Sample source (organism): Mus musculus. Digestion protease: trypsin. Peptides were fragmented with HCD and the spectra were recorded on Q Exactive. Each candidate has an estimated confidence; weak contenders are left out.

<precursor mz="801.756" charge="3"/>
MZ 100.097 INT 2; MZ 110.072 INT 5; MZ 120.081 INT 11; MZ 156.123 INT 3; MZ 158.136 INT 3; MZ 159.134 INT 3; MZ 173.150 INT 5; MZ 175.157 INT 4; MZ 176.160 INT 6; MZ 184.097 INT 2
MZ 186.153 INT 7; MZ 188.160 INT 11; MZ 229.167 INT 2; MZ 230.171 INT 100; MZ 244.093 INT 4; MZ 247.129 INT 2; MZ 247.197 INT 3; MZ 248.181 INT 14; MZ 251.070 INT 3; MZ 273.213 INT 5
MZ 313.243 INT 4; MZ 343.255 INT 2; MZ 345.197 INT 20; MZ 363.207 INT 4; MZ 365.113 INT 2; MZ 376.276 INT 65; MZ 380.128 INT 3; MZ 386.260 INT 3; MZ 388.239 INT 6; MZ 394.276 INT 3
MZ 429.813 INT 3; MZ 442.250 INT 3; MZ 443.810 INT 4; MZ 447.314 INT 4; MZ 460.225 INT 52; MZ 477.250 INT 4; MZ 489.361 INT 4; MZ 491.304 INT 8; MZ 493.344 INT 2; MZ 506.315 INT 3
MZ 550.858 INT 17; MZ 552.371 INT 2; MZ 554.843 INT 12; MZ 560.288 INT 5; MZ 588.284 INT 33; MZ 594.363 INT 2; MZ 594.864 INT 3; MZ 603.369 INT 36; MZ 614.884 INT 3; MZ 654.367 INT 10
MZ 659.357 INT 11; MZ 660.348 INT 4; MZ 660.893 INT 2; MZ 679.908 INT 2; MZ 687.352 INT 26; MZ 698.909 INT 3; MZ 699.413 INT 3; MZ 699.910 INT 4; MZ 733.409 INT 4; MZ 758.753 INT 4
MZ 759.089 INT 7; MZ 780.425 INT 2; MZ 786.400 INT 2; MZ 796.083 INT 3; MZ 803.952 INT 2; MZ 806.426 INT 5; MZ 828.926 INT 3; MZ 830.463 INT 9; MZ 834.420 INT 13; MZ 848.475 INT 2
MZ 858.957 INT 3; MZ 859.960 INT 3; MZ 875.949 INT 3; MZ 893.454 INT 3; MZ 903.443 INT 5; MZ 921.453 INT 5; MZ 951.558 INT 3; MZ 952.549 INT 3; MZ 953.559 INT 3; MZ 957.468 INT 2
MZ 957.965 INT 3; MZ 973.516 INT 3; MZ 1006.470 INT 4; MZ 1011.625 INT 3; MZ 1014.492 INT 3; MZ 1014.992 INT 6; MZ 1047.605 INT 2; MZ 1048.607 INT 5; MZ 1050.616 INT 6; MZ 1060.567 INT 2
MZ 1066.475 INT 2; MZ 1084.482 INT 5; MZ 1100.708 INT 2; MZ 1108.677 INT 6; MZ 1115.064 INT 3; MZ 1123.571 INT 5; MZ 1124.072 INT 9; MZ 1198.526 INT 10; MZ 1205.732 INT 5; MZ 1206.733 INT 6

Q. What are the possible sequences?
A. (tmt)-DDQVFSM(diox)NPPK(tmt)YDK(tmt) (strong)

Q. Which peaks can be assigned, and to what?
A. immonium F 120.081 | cleaved tag 230.171 | int DQ 244.093 | int SM(diox) 251.070 | b(1) 345.197 | int SM(diox)N 365.113 | y(1) 376.276 | b(2) 460.225 | y(2) 491.304 | y(4)++ 506.315 | int PPK(tmt) 552.371 | y(5)++ 554.843 | a(3) 560.288 | b(3) 588.284 | y(6)-H2O++ 594.363 | y(6)++ 603.369 | y(3) 654.367 | a(4) 659.357 | b(4) 687.352 | int PK(tmt)YD 733.409 | p-NH3+++ 796.083 | a(5) 806.426 | int PPK(tmt)YD 830.463 | b(5) 834.420 | y(10)++ 858.957 | a(6) 893.454 | b(6)-H2O 903.443 | b(6) 921.453 | y(4) 1011.625 | b(13)++ 1014.492 | b(13)++ M+1 1014.992 | b(7)-H2O 1066.475 | b(7) 1084.482 | y(5) 1108.677 | b(8) 1198.526 | y(6) 1205.732 | y(6) M+1 1206.733

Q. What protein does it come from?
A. Myosin-4 (Myh4, Q5SX39), residues 74 to 87.

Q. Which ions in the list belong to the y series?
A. y1, y2, y3, y4, y5, y6 and y10.

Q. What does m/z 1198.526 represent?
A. That peak, m/z 1198.526, is b(8): the first 8 residues (DDQVFSMN), charge 1+.